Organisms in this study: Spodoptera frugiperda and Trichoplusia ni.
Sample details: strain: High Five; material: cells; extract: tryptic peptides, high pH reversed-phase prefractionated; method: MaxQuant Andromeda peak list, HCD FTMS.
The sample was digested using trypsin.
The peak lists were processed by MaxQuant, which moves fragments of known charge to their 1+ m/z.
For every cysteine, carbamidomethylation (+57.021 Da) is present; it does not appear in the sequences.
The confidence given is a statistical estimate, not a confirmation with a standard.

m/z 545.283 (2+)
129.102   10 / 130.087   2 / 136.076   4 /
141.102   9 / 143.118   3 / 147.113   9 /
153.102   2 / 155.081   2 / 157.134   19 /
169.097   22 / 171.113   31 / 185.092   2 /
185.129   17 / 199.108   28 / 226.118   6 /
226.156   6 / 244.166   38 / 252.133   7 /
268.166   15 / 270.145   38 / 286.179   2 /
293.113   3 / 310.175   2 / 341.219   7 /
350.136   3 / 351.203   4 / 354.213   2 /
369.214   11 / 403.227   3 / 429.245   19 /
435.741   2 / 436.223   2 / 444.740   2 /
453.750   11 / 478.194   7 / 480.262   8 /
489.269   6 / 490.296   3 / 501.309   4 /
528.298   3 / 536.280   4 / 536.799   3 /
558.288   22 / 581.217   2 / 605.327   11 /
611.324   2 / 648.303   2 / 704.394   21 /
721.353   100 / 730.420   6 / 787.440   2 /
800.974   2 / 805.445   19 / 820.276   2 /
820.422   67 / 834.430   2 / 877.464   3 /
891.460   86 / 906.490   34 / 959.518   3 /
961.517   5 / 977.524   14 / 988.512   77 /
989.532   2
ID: TPAVYEGQPK, 99%
PTMs: none
Elemental formula: C49H76N12O16
Theoretical neutral mass: 1088.5502 Da
Bond coverage: 8 of 9
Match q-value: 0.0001
Protein match: Peroxisomal multifunctional enzyme type 2 (LOC113504311, A0A7E5WQC5)
Protein positions: 656-665
Precursor neutral mass: 1088.551 Da
Order taken from the database: G7-Q8
Peak labels:
| m/z | ion |
|---|---|
| 721.353 | y6 |
| 891.460 | y8 |
| 988.512 | y9 |
| 820.422 | y7 |
| 270.145 | b3 |
| 244.166 | y2 |
| 171.113 | a2 |
| 199.108 | b2 |
| 558.288 | y5 |
| 169.097 | int PA |
| 429.245 | y4 |
| 268.166 | int PAV |
| 369.214 | b4 |
| 129.102 | y1-H2O |
| 141.102 | int PA-CO |
| 147.113 | y1 |
| 341.219 | a4 |
| 252.133 | b3-H2O |
| 478.194 | int YEGQ |
| 226.118 | int QP |
| 226.156 | y2-H2O |
| 351.203 | b4-H2O |
| 536.280 | parent-H2O++ |
| 136.076 | Imm-Y |
| 293.113 | int YE |
| 350.136 | int YEG |
| 354.213 | y3-H2O |
| 130.087 | y1-NH3 |